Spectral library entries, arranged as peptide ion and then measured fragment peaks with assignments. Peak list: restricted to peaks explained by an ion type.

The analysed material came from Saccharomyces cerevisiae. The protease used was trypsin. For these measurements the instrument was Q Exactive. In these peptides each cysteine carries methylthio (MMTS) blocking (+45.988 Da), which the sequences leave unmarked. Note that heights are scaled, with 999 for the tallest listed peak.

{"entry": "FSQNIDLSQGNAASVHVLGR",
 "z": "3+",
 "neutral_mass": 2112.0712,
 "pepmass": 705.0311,
 "mz": [175.118, 200.138, 201.122, 207.112, 216.097, 217.096, 228.134, 229.116, 232.139, 235.107, 243.108, 330.140, 343.159, 345.222, 444.290, 460.181, 477.207, 581.349, 590.297, 648.341, 680.418, 767.449, 838.488, 909.525, 1023.564, 1080.585, 1295.677],
 "RelativeIntensity": [270, 418, 398, 283, 382, 137, 140, 233, 464, 155, 423, 116, 155, 477, 479, 132, 325, 774, 286, 270, 374, 868, 999, 599, 339, 934, 292],
 "ion": ["y1", "int. NI-CO", "int. LS", "a2", "int. SQ", "b2-H2O", "int. NI", "int. ID", "y2", "b2", "int. QN", "int. SQN", "int. NID", "y3", "y4", "b4-NH3", "b4", "y5", "b5", "y13^2", "y6", "y7", "y8", "y9", "y10", "y11", "y13"]}
Conf.: confident, 99%

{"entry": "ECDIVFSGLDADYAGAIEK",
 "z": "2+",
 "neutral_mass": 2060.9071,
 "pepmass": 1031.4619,
 "mz": [201.123, 229.117, 258.144, 376.062, 378.114, 389.238, 394.073, 479.162, 489.144, 507.156, 517.298, 588.332, 606.227, 751.399, 866.427, 937.458, 1052.491, 1222.596, 1309.623, 1456.692, 1555.768],
 "RelativeIntensity": [276, 174, 157, 648, 193, 144, 999, 510, 227, 460, 391, 245, 164, 419, 139, 303, 354, 500, 742, 918, 385],
 "ion": ["int. DI-CO", "int. DI", "y2-H2O", "b3-H2O", "int. CDI", "y3", "b3", "a4", "b4-H2O", "b4", "y5", "y6", "b5", "y7", "y8", "y9", "y10", "y12", "y13", "y14", "y15"]}
Conf.: confident, 99%

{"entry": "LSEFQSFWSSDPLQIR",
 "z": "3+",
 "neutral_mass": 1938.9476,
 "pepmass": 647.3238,
 "mz": [159.091, 173.128, 175.118, 183.112, 183.148, 201.123, 211.143, 276.133, 288.202, 312.154, 313.701, 339.201, 364.150, 416.259, 529.343, 609.372, 626.395, 741.423, 828.454, 870.419, 915.484, 1101.565],
 "RelativeIntensity": [359, 52, 115, 33, 57, 57, 38, 54, 53, 62, 94, 43, 40, 94, 72, 40, 999, 94, 148, 48, 229, 78],
 "ion": ["immonium W", "a2", "y1", "b2-H2O", "int. PL-CO", "b2", "int. PL", "int. FQ", "y2", "b3-H2O", "y5^2", "int. PLQ", "int. SEF", "y3", "y4", "y5-NH3", "y5", "y6", "y7", "y14^2", "y8", "y9"]}
Conf.: confident, 99%